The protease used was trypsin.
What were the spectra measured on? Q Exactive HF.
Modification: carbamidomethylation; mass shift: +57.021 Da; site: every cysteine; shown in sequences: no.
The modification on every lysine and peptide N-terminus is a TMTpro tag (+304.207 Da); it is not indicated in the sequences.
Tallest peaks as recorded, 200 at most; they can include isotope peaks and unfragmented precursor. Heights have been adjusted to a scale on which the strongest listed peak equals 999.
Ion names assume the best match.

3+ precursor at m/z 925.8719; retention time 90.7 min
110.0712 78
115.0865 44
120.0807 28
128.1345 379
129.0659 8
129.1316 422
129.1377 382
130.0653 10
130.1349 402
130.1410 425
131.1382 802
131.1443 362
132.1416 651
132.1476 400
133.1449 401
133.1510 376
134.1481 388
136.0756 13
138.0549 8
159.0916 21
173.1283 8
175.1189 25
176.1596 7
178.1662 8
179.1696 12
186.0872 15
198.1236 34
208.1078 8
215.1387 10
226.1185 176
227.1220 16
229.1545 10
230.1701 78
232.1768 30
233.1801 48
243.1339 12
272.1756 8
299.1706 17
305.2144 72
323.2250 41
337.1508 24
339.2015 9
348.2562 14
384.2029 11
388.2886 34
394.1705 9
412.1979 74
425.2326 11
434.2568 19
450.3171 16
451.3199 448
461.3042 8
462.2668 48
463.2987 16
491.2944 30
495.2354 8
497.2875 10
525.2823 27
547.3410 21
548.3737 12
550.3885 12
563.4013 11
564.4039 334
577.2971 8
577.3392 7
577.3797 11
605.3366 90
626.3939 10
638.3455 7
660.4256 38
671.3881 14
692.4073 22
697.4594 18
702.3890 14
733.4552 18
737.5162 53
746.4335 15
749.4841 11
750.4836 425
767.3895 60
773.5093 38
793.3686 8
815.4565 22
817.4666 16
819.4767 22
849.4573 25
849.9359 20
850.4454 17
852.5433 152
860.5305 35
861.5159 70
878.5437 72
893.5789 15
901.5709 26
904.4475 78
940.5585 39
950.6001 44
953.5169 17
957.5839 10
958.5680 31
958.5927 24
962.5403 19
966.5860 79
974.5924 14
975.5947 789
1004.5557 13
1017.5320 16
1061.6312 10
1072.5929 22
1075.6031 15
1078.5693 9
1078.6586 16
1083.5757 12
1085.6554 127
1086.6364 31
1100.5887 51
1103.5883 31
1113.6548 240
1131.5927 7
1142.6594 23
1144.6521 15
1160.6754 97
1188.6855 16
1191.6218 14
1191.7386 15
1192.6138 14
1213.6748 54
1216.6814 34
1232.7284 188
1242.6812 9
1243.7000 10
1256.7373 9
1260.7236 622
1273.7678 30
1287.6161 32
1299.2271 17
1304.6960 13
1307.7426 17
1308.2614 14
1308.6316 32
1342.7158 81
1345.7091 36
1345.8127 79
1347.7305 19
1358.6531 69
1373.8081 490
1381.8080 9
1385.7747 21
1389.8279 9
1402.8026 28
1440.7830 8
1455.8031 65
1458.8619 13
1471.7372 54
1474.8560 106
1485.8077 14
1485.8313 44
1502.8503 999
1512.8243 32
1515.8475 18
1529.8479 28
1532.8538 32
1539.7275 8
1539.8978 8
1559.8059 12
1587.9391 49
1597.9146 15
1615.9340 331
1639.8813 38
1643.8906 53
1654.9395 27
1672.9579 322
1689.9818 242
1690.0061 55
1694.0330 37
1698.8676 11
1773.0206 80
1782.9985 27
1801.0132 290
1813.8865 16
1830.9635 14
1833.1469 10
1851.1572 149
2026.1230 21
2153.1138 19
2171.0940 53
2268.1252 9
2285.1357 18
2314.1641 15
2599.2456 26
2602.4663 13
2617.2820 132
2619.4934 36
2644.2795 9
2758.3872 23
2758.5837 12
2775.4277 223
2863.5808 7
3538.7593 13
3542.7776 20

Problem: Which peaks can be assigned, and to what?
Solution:
451.3199: y1
564.4039: y2
750.4836: y3
878.5437: y4
975.5947: y5
1160.6754: y7
1273.7678: y8
1402.8026: y9
962.5403: y13^2+
737.5162: b1
852.5433: b2
966.5860: b3
1113.6548: b4
1260.7236: b5
1373.8081: b6
1502.8503: b7
1615.9340: b8
1672.9579: b9
1801.0132: b10
2026.1230: b12
733.4552: y3-17
860.5305: y4-18
861.5159: y4-17
958.5680: y5-17
1086.6364: y6-17
1256.7373: y8-17
1385.7747: y9-17
1243.7000: b5-17
1485.8313: b7-17
1597.9146: b8-18
1654.9395: b9-18
1782.9985: b10-18
1004.5557: b12-18^2+
1085.6554: a4
1232.7284: a5
1345.8127: a6
1474.8560: a7
1587.9391: a8
1773.0206: a10
186.0872: int(GQ)
198.1236: int(QP-28)
215.1387: int(IE-28)
226.1185: int(QP)
243.1339: int(IE)
299.1706: int(LGQ)
412.1979: int(PQW)
525.2823: int(PQWL)
120.0807: Imm-F
159.0916: Imm-W
305.2144: cleaved tag
128.1345: reporter ion
129.1316: reporter ion
129.1377: reporter ion
130.1349: reporter ion
130.1410: reporter ion
131.1382: reporter ion
131.1443: reporter ion
132.1416: reporter ion
132.1476: reporter ion
133.1449: reporter ion
133.1510: reporter ion
134.1481: reporter ion
227.1220: int(QP) isotope

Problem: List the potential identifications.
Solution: KDNFFIELGQPQWLK
Match confidence: 0.99
Next best: none

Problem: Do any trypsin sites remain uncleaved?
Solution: missed=1; after K1.

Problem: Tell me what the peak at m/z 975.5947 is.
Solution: The peak at m/z 975.5947 comes from y5, that is, the last 5 residues (PQWLK), charge 1+.

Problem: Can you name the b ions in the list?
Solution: b1, b2, b3, b4, b5, b6, b7, b8, b9, b10 and b12.

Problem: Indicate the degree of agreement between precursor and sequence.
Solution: The expected m/z is 925.8720, making the error -0.1 ppm.